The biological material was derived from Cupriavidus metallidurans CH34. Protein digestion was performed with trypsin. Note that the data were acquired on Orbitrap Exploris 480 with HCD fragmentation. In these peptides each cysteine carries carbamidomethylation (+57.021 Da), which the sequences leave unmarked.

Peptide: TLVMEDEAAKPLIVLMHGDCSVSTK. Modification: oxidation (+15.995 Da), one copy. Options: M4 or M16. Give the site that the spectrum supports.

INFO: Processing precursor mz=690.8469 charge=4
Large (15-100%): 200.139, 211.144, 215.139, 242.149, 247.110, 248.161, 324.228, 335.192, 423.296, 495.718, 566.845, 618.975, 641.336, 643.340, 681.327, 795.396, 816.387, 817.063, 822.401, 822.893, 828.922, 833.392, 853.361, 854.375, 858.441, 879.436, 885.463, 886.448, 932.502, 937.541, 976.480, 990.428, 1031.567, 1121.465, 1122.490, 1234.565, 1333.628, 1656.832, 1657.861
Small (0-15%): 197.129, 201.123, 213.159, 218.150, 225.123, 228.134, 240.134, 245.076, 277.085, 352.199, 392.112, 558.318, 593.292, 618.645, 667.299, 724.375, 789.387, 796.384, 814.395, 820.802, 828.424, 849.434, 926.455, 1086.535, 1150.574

The observation of y15²⁺ at 828.922, y10 at 1121.465 and y11 at 1234.565 is consistent with M4 and inconsistent with M16. The modified residue is M4: TLVM(+15.99)EDEAAKPLIVLMHGDCSVSTK.

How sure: 99%
Fragment assignments: 197.129 = b2-H2O | 215.139 = b2 | 248.161 = y2 | 324.228 = PLI internal | 335.192 = y3 | 392.112 = M(+15.99)ED internal | 423.296 = PLIV internal | 495.718 = y9²⁺ | 681.327 = y6 | 724.375 = y20³⁺ | 816.387 = y22³⁺ | 828.922 = y15²⁺ | 853.361 = y8 | 990.428 = y9 | 1086.535 = b10-H2O | 1121.465 = y10 | 1150.574 = y21²⁺ | 1234.565 = y11 | 1333.628 = y12 | 1656.832 = y15